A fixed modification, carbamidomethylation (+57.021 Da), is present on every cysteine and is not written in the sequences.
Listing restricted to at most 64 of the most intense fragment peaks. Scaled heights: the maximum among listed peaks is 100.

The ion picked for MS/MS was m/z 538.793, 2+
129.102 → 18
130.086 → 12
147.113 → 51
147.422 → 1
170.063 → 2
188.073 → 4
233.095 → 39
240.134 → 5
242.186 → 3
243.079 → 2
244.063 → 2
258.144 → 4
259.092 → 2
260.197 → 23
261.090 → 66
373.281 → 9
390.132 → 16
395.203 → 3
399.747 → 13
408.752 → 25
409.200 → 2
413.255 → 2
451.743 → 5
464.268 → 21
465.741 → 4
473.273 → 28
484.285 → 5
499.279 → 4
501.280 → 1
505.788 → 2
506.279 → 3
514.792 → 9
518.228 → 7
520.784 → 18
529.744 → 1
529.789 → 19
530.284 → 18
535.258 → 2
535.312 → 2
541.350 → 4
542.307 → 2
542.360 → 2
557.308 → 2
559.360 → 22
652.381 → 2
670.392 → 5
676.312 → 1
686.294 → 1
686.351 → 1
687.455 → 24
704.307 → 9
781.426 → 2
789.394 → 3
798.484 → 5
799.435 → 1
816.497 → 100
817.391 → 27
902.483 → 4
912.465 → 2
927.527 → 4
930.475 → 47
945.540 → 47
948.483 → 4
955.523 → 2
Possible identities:
1. MEEKWLLK - 99%
Formula: C50H81N11O13S; Theoretical neutral mass: 1075.5736 Da; Share of listed intensity explained: 89%; Cleavages seen: 7 of 7; Precursor neutral mass: 1075.571 Da
Marked peaks:
y1-H2O+ 129.102
y1-NH3+ 130.086
y1+ 147.113
a2+ 233.095
int. EK-H2O 240.134
y2-H2O+ 242.186
b2-H2O+ 243.079
int. EK 258.144
int. EE 259.092
y2+ 260.197
b2+ 261.090
y3+ 373.281
b3+ 390.132
y6-H2O++ 399.747
y6++ 408.752
b6++ 409.200
int. WLL 413.255
y7-H2O++ 464.268
b7++ 465.741
y7++ 473.273
b4+ 518.228
parent-H2O++ 529.789
parent-NH3++ 530.284
y4-H2O+ 541.350
int. EKWL 557.308
y4+ 559.360
a5+ 676.312
b5-H2O+ 686.294
y5+ 687.455
b5+ 704.307
a6+ 789.394
y6-H2O+ 798.484
y6+ 816.497
b6+ 817.391
a7+ 902.483
b7-H2O+ 912.465
y7-H2O+ 927.527
b7+ 930.475
y7+ 945.540

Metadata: Ion dissociation was performed by HCD. These are synthetic peptides, not a digest.